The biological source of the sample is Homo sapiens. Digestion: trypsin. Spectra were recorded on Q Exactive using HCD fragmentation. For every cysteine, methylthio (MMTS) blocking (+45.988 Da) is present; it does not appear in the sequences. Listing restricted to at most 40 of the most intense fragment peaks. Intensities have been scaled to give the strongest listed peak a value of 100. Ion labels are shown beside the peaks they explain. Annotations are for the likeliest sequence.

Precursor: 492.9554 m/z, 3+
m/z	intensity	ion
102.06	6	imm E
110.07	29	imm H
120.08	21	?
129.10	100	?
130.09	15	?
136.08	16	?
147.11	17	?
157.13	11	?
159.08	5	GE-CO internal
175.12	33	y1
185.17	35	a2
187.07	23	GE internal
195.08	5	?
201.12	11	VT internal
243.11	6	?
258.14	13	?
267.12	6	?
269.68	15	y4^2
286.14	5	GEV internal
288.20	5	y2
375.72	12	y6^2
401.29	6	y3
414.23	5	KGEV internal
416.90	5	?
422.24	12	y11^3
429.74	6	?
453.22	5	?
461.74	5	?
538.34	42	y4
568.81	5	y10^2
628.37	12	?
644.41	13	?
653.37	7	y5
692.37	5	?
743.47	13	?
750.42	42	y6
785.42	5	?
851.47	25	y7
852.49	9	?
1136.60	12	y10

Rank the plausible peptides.
1) VLKGEVTPDHLIR - 99%